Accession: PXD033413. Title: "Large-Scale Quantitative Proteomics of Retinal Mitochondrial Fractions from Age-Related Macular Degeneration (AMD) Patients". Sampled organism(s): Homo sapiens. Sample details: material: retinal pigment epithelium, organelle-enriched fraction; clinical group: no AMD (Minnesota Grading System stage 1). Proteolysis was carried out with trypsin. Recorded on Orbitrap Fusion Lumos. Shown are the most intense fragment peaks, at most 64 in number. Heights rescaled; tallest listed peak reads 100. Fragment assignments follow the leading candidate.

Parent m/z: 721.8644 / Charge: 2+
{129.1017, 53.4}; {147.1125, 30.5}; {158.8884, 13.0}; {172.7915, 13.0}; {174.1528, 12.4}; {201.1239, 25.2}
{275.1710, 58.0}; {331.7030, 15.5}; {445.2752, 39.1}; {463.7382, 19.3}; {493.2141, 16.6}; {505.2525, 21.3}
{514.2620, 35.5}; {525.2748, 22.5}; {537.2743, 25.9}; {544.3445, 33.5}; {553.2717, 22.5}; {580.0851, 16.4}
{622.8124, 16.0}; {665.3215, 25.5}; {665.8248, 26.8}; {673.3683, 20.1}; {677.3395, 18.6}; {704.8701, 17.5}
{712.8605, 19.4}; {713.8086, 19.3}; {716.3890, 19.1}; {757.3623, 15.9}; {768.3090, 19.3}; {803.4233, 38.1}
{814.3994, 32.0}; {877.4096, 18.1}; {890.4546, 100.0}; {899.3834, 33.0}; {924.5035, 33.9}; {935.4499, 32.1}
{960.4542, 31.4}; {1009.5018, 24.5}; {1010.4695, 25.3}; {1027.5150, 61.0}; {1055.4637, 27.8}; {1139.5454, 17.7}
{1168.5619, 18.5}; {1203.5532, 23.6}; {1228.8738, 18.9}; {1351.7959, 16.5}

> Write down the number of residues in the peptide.
Peptide length = 15 residues.

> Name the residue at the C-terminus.
Lysine, written K.

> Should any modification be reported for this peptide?
Negative.

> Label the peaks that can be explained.
y10 (890.4546), y11 (1027.5150), y3 (275.1710), y1-H2O (129.1017), y5 (445.2752), y9 (803.4233), y11^2 (514.2620), y6 (544.3445), b9 (899.3834), y1 (147.1125), b11 (1055.4637), y14^2+i (665.8248), y14^2 (665.3215), b2 (201.1239), y11-H2O (1009.5018), b5 (553.2717), a5 (525.2748), y11-H2O^2 (505.2525), precursor-H2O^2 (712.8605), y8 (716.3890), b12 (1168.5619)

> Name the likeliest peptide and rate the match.
LSSQHSSGDVGLGAK
How sure: 0.99
Could also be: -

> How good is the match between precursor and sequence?
Computed m/z 721.8653, giving -1.3 ppm error.